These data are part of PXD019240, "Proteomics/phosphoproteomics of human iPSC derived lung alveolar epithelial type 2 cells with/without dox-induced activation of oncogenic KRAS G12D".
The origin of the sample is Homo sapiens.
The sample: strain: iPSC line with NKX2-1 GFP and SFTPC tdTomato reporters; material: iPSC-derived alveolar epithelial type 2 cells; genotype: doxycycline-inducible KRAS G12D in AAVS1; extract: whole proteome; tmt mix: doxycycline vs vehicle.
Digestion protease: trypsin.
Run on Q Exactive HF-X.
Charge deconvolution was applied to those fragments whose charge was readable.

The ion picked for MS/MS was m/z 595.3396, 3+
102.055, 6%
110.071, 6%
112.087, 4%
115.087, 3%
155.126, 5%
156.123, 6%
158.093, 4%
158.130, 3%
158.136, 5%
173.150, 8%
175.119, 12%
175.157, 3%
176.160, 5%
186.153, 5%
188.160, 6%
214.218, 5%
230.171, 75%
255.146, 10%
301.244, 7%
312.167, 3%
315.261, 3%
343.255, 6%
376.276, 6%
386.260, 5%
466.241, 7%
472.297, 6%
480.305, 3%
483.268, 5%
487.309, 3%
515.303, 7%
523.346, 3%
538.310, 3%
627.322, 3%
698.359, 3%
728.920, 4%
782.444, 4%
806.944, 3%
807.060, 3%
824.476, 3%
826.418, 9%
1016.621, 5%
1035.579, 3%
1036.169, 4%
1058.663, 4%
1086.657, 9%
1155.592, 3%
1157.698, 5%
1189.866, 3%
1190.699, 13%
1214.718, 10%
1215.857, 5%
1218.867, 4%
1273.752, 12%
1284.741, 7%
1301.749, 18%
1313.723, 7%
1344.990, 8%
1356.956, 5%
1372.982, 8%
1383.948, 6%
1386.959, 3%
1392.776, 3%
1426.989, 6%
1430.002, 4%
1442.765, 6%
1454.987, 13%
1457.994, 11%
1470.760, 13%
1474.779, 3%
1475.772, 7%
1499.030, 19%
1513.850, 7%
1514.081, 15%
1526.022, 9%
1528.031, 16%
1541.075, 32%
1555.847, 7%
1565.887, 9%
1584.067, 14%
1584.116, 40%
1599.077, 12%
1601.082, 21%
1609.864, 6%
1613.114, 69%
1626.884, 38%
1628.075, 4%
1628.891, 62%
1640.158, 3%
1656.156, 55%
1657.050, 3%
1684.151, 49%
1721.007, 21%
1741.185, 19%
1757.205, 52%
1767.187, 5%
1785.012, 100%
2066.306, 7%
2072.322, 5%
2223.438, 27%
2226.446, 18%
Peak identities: 175.12 (y(1) +R) | 483.27 (y(5)) | 627.32 (y(7) +GS) | 698.36 (y(8) +A) | 826.42 (y(10) +GA) | 343.26 (b(1) +(tmt)-L) | 472.30 (b(2) +E) | 1086.66 (b(6)) | 1157.70 (b(7) +A) | 1214.72 (b(8) +G) | 1301.75 (b(9) +S) | 158.09 (y(1)-NH3) | 255.15 (y(2)-NH3) | 312.17 (y(3)-NH3) | 466.24 (y(5)-NH3) | 315.26 (a(1)) | 1058.66 (a(6)) | 1273.75 (a(9)) | 102.06 (imm(E)) | 112.09 (imm(R-NH3)) | 230.17 (whole tag)
Putative peptide: (tmt)-LEK(tmt)EGAAGSPGGPR
Estimated confidence: probable, 90%
Modifications: a TMT 6/10/11-plex tag on the N-terminus and a TMT 6/10/11-plex tag on K3; Chemical formula: C71[13C]8H132N20[15N]2O24; Theoretical neutral mass: 1782.9994 Da; Backbone bonds with an ion: 8 of 13; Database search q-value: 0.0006; Observed mass: 1782.997 Da; Order taken from the database: K3-E4, G5-A6, P10-P13